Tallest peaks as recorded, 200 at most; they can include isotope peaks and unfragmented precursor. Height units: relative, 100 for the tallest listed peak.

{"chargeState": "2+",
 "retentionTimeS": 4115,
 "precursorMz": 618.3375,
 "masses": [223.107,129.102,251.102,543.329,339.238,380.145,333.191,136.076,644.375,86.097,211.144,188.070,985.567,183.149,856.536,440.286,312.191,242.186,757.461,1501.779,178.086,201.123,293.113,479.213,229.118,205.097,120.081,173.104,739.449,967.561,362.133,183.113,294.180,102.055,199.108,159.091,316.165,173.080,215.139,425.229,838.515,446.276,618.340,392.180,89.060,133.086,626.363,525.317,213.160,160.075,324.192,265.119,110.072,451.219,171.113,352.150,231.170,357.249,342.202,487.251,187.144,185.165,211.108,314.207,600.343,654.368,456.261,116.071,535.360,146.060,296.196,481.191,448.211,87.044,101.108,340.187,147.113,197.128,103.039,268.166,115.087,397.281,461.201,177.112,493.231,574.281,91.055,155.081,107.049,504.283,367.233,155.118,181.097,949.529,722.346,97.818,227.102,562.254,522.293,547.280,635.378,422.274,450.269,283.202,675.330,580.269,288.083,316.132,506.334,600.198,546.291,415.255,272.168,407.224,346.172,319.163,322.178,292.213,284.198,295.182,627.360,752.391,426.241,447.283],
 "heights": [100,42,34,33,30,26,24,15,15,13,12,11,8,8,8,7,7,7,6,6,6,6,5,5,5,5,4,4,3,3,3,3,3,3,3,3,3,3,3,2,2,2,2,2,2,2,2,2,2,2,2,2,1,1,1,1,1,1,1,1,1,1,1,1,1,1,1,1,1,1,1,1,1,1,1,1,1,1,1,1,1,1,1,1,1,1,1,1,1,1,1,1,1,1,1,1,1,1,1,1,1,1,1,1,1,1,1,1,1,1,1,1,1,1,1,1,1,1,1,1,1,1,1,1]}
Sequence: SYEVLTPLKW
Match probability: 99%
Mods: none
Mass error: +0.5 ppm
Matched intensity: 76%
Bond coverage: 8 of 9
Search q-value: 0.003
Organism: Homo sapiens
Measured neutral mass: 1234.660 Da
Order not fixed by the main ion series: S1-Y2
Ion assignments:
mz,ion
205.097,y1
333.191,y2
446.276,y3
543.329,y4
644.375,y5
757.461,y6
985.567,y8
251.102,b2
380.145,b3
479.213,b4
316.165,y2-17
525.317,y4-18
626.363,y5-18
739.449,y6-18
838.515,y7-18
967.561,y8-18
362.133,b3-18
461.201,b4-18
574.281,b5-18
675.330,b6-18
223.107,a2
352.150,a3
451.219,a4
618.340,precursor^2+
171.113,int. TP-28
181.097,int. TP-18
183.149,int. PL-28
185.165,int. VL-28
187.144,int. LT-28
197.128,int. LT-18
199.108,int. TP
201.123,int. EV-28
211.108,int. EV-18
211.144,int. PL
213.160,int. VL
215.139,int. LT
229.118,int. EV
242.186,int. LK
265.119,int. YE-28
293.113,int. YE
294.180,int. LTP-18
296.196,int. VLT-18
312.191,int. LTP
314.207,int. VLT
324.192,int. EVL-18
339.238,int. PLK
342.202,int. EVL
392.180,int. YEV
440.286,int. TPLK
86.097,Imm-L/I
101.108,Imm-K
102.055,Imm-E
136.076,Imm-Y
159.091,Imm-W
295.182,int. LTP-18 iso1
447.283,y3 iso1
627.360,y5-18 iso1

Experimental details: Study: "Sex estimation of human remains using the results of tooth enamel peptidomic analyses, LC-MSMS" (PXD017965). The biological source of the sample is Homo sapiens. Enamel etched with 1.5 M HCl (three 4-min or one 10-min incubation), dried, desalted on SDB-XC StageTips; nanoLC on 50 cm C18 column, Q Exactive Plus, data-dependent HCD MS/MS. Data were acquired on peptides that had not been treated with a protease.